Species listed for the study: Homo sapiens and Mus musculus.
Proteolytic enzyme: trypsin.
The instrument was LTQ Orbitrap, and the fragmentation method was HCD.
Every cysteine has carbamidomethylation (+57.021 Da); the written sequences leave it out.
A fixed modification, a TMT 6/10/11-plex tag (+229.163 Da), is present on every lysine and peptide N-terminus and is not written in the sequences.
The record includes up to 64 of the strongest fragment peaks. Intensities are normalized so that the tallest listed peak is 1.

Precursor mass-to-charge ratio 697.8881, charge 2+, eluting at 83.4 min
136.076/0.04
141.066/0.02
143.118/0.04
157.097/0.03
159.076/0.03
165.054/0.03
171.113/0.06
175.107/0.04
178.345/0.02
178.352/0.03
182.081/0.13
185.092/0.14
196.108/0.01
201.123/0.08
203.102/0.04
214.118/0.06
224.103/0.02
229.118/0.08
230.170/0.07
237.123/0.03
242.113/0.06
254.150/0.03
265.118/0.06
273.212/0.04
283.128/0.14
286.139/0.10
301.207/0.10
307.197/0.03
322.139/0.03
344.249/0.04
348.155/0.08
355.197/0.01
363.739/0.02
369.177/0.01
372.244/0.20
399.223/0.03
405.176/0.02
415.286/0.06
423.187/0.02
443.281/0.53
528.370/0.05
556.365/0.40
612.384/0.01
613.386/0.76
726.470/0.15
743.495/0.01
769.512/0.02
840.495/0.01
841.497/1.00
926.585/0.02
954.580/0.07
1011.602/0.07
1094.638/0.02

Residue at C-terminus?
Y, tyrosine.

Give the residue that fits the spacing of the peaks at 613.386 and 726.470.
Peak-to-peak difference 113.084; matches leucine or isoleucine (L/I), residue mass 113.084.

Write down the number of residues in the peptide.
It contains 12 residues.

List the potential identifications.
AAAIGIDLGTTY, 99%

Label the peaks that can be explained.
* 182.08 = y1+ +Y
* 283.13 = y2+ +T
* 301.21 = b1+ +A
* 372.24 = b2+ +A
* 443.28 = b3+ +A
* 556.37 = b4+ +I
* 613.39 = b5+ +G
* 726.47 = b6+ +I
* 841.50 = b7+ +D
* 954.58 = b8+ +L
* 1011.60 = b9+ +G
* 265.12 = y2-H2O+
* 423.19 = y4-H2O+
* 1094.64 = b10-H2O+
* 273.21 = a1+
* 344.25 = a2+
* 415.29 = a3+
* 528.37 = a4+
* 926.59 = a8+
* 141.07 = internal GT-H2O
* 143.12 = internal IG-CO
* 159.08 = internal GT
* 171.11 = internal IG
* 175.11 = internal TT-CO
* 185.09 = internal TT-H2O
* 201.12 = internal ID-CO
* 203.10 = internal TT
* 229.12 = internal ID
* 286.14 = internal GID
* 399.22 = internal IGID
* 136.08 = immonium Y
* 230.17 = cleaved tag

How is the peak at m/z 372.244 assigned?
Peak at m/z 372.244, assigned b2+: the first 2 residues (AA), charge 1+.

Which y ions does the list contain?
y1 and y2.

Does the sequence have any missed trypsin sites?
It has none.

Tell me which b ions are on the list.
b1, b2, b3, b4, b5, b6, b7, b8 and b9.